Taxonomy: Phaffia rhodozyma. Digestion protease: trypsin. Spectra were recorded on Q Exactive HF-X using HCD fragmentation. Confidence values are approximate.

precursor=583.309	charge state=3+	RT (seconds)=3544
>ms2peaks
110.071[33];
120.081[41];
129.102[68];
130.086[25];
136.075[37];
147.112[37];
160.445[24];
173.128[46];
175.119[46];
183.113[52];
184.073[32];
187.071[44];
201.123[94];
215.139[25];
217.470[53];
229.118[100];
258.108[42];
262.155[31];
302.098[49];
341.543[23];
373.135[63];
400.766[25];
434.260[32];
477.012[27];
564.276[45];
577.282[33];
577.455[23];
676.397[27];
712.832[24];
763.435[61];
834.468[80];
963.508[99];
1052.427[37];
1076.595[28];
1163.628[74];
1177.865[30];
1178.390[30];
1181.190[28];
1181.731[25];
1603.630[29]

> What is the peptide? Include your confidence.
  LDADAVSIEASK[GG]SSLK (prob. 99%)

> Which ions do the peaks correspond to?
129.102: y(1)-H2O, 130.086: y(1)-NH3, 147.112: y(1), 201.123: a(2), 229.118: b(2), 258.108: internal ADA, 302.098: internal DAD, 373.135: internal DADA, 434.260: y(4), 676.397: y(5), 763.435: y(6), 834.468: y(7), 963.508: y(8), 1076.595: y(9), 1163.628: y(10)

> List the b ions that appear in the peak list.
b2.

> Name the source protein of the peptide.
5-methyltetrahydropteroyltriglutamate--homocysteine S-methyltransferase (A0A0F7SQW7), residues 671 to 686.

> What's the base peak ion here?
It is b(2) at m/z 229.118: the first 2 residues (LD), charge 1+.